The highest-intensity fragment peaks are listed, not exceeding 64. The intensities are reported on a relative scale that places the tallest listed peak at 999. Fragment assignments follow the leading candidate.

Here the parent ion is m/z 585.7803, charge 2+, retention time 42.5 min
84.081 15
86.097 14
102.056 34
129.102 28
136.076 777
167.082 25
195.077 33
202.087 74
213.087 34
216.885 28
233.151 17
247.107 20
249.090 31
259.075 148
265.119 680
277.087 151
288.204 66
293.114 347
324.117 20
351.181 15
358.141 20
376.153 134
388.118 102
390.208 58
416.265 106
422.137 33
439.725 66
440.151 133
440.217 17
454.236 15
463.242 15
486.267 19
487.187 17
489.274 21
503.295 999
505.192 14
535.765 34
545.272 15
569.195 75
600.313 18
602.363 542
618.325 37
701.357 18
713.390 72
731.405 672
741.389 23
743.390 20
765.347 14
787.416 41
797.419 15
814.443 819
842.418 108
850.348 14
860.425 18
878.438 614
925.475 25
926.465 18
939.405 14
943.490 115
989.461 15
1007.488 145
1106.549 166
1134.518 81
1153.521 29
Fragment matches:
  86.097 immonium L/I
  102.056 immonium E
  136.076 immonium Y
  249.090 int(EM[Oxidation]-CO)
  259.075 int(EM[Oxidation]-H2O)
  265.119 a2
  277.087 int(EM[Oxidation])
  288.204 y2
  293.114 b2
  376.153 b3-CH4SO
  416.265 y3
  422.137 b3-H2O
  439.725 y7++
  440.151 b3
  486.267 y4-NH3
  503.295 y4
  505.192 b4-CH4SO
  569.195 b4
  602.363 y5
  713.390 y6-H2O
  731.405 y6
  814.443 y7-CH4SO
  860.425 y7-H2O
  878.438 y7
  943.490 y8-CH4SO
  989.461 y8-H2O
  1007.488 y8
ID: YEM[Oxidation]EVSQRL [firm, 99%]
PTMs: oxidation on M3 | Calculated mass: 1169.5387 Da | Mass error: +6.3 ppm | Bonds covered: 7 of 8 | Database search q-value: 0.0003 | Organism: Homo sapiens | Neutral mass: 1169.546 Da | Order not shown by the fragments: R8-L9

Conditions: The sample originates from Homo sapiens. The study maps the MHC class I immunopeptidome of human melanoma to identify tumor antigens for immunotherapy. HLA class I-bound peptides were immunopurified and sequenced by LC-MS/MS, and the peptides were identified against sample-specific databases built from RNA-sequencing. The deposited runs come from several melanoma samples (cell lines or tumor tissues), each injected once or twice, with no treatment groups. Sample conditions: extract: MHC class I immunoprecipitated peptides. Was there a digestion step? No, the peptides were measured without protease treatment. Run on orbitrap.